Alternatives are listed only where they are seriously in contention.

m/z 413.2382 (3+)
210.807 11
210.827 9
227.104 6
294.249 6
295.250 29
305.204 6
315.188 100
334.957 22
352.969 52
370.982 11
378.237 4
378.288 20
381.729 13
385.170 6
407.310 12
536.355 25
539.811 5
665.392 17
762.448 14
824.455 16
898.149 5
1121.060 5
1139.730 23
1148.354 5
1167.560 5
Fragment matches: 407.310 y3 | 536.355 y4 | 665.392 y5 | 762.448 y6 | 381.729 y6(2+) | 295.250 b2 | 378.288 b3-98
Possible peptides:
#1 R[+6.0201]K[+4.0251]T[+79.9663]PEELLR[+6.0201], probability 99%
Modified residues: a heavy SILAC label on R1, a SILAC label on K2, phosphorylation on T3 and a heavy SILAC label on R9; Mass error: -0.3 ppm; Cleavages seen: 5 of 8; From protein: Charged multivesicular body protein 2a (CHMP2A, O43633); Measured neutral mass: 1236.693 Da

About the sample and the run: Sample from Homo sapiens. Cleavage enzyme: trypsin. Source instrument: Q Exactive HF-X. Note that fragments of known charge are reported as if singly charged.